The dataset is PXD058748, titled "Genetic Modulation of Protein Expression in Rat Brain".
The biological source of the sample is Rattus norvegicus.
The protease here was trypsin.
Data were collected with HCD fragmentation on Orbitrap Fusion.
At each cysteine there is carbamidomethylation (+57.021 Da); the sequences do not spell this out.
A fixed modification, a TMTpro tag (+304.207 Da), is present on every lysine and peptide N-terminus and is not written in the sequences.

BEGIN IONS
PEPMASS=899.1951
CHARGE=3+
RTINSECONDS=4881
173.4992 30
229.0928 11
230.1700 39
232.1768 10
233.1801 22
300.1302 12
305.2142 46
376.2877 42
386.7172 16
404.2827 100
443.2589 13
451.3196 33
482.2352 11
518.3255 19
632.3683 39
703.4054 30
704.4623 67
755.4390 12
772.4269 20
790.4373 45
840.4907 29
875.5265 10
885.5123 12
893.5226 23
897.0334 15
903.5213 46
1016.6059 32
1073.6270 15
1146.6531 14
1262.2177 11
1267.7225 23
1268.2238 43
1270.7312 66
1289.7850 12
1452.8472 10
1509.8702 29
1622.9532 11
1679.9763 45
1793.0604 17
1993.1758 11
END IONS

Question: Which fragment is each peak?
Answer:
451.3196	y1+ +K
704.4623	y4+ +PGV
1289.7850	y9+
1452.8472	y10+ +Y
1509.8702	y11+ +G
755.4390	y11++
1622.9532	y12+ +L
1679.9763	y13+ +G
840.4907	y13++
1793.0604	y14+ +I
897.0334	y14++
1993.1758	y16+ +SL
1146.6531	y19++ +NNA
404.2827	b1+ +V
518.3255	b2+ +N
632.3683	b3+ +N
703.4054	b4+ +A
790.4373	b5+ +S
903.5213	b6+ +L
1016.6059	b7+ +I
1073.6270	b8+ +G
772.4269	b5-H2O+
885.5123	b6-H2O+
376.2877	a1+
875.5265	a6+
893.5226	prec-NH3+++
229.0928	int(NN)
300.1302	int(NNA)
305.2142	cleaved tag

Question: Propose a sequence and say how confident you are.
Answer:
  VNNASLIGLGYTQSLRPGVK (confidence 0.99)

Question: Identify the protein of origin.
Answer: Non-selective voltage-gated ion channel VDAC3 (Vdac3, Q9R1Z0), residues 237 to 256.

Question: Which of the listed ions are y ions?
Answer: y1, y4, y9, y10, y11, y12, y13, y14, y16 and y19.

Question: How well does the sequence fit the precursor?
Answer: Referenced to the computed m/z of 899.1965, the error is -1.6 ppm.